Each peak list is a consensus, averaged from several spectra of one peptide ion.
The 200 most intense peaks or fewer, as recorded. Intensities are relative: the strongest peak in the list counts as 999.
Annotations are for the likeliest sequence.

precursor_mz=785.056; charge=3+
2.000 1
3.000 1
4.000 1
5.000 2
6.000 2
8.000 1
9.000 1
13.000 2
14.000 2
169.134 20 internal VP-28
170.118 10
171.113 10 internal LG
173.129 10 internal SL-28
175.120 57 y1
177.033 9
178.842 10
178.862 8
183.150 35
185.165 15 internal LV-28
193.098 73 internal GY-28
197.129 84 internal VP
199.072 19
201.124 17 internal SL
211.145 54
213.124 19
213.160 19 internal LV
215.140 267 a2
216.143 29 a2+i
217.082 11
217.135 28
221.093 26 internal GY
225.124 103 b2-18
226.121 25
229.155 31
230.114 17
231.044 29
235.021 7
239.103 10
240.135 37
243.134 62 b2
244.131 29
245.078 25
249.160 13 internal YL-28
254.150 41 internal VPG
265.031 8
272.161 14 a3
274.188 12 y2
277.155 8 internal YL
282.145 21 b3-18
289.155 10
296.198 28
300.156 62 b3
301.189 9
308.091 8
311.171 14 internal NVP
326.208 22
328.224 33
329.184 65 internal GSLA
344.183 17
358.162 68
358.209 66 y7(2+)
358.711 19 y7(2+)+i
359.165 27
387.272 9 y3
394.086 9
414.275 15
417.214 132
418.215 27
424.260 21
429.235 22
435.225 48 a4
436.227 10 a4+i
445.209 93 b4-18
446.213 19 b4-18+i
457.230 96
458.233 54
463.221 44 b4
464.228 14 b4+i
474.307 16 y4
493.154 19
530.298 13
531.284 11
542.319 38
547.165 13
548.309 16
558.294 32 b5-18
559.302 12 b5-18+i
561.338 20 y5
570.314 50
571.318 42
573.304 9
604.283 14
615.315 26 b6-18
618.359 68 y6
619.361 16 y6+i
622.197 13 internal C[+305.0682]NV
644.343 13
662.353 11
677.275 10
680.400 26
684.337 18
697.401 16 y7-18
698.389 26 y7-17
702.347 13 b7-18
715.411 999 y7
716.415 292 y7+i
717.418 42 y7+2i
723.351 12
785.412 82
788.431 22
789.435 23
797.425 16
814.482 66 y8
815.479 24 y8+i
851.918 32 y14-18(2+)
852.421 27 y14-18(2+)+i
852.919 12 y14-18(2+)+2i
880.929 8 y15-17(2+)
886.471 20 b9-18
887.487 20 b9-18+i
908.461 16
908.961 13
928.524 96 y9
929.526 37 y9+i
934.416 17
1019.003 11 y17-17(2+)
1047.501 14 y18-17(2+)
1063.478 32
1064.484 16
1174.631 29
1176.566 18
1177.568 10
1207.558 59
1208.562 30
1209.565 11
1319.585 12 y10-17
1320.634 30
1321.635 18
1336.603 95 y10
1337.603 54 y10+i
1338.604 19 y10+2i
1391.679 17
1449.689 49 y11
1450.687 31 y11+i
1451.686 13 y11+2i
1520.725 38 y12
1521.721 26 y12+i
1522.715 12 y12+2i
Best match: ELGYLGSLAIC[+305.0682]NVPGSSLVR
Conf.: 99%
Mods: glutathionylation on C11
Share of listed intensity explained: 67%
Bonds covered: 15 of 19
Protein: Glutamine--fructose-6-phosphate aminotransferase [isomerizing] (glmS, P17169)
Protein's organism: Escherichia coli
Order not shown by the fragments: E1-L2, L5-L8

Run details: The sample analysed here came from Escherichia coli. The method of fragmentation was HCD.